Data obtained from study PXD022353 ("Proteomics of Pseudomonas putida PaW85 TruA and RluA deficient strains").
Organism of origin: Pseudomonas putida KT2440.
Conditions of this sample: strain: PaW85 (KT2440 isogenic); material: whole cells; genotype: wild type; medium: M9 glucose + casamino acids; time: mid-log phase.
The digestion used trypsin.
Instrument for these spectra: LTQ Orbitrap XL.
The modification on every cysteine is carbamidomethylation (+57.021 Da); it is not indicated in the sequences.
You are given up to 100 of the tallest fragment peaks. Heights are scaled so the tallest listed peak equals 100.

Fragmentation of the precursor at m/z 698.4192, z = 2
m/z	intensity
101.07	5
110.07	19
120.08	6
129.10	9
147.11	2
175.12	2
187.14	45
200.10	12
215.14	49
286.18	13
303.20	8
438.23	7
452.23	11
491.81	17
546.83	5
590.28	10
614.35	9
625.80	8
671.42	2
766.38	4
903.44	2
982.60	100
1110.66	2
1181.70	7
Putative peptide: TLAQPTLNVGLIR
Chance of being right: 90%
Chemical formula: C62H110N18O18 | Calculated monoisotopic mass: 1394.8245 Da | Mass error: -0.5 ppm | Share of listed intensity explained: 73% | Bonds covered: 5 of 12 | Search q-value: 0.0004 | Protein: Type I restriction-modification system, S subunit (hsdS, Q88DS7) | Protein positions: 217-229 | Neutral mass: 1394.824 Da | Residues whose order the peaks leave open: T1-L2, P5-L7, N8-I12
Peaks accounted for:
y1: 175.12
y6: 671.42
y9: 982.60
y9++: 491.81
y10: 1110.66
y11: 1181.70
b2: 215.14
b3: 286.18
y10-H2O++: 546.83
a2: 187.14
internal AQ: 200.10
imm. Q: 101.07